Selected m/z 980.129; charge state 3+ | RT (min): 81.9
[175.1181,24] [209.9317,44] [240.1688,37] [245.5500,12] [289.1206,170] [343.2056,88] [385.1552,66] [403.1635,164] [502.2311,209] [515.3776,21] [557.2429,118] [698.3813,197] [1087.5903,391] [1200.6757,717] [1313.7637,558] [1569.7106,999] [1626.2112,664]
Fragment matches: y1 +R 175.12, b2 +[+27.9949]-IM[+15.9949] 289.12, b3 +N 403.16, b4 +V 502.23, b3-H2O 385.16
Peptide candidates:
1) [+27.9949]-IM[+15.9949]NVIGEPVDEQGPIEC[+57.0215]SEVWSIHR (confidence 40%)
Precursor neutral mass: 2937.365 Da

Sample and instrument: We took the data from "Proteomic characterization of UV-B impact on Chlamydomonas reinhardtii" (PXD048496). The sample under study is from Chlamydomonas reinhardtii. Recorded for this sample: material: cells, membrane-enriched pellet; treatment: UV-B; time: 16 h; medium: High Salt Medium. The protease here was trypsin. The mass spectrometer was Q Exactive HF.